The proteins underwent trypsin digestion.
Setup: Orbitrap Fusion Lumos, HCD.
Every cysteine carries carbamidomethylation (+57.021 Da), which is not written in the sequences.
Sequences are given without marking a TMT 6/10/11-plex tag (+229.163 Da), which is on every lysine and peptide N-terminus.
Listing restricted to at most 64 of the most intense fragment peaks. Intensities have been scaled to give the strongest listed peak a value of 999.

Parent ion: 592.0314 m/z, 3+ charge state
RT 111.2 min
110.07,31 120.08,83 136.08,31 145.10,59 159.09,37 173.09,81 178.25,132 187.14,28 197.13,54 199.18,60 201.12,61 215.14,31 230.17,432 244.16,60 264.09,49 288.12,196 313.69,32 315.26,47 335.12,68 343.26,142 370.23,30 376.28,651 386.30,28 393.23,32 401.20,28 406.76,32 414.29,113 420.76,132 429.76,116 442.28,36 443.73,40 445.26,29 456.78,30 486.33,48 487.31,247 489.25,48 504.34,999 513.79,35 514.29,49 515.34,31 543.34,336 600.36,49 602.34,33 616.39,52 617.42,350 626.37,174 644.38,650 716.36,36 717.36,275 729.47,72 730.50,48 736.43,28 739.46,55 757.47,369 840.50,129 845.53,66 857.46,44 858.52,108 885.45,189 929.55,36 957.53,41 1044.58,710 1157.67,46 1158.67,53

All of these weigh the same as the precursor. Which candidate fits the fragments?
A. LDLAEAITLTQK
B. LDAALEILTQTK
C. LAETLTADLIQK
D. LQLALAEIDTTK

Option C, LAETLTADLIQK.

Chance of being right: 99%
Fragment annotation: y2 = 504.34, b8 = 1044.58, y1 = 376.28, b4 = 644.38, whole tag = 230.17, b5 = 757.47, y3 = 617.42, b3 = 543.34, y2-NH3 = 487.31, internal TAD = 288.12, b4-H2O = 626.37, b1 = 343.26, b6-H2O = 840.50, b2 = 414.29, b6 = 858.52, internal TA = 173.09, a5 = 729.47, y5 = 845.53, y2-NH3(2+) = 244.16, internal TA-CO = 145.10, b5-H2O = 739.46, internal TL-H2O = 197.13, b9 M+1 = 1158.67, a4 = 616.39, y2-H2O = 486.33, y4 = 730.50, a1 = 315.26, b9 = 1157.67, b7 = 929.55, internal TL = 215.14, a3 = 515.34, internal LTAD = 401.20, a2 = 386.30, internal TL-CO = 187.14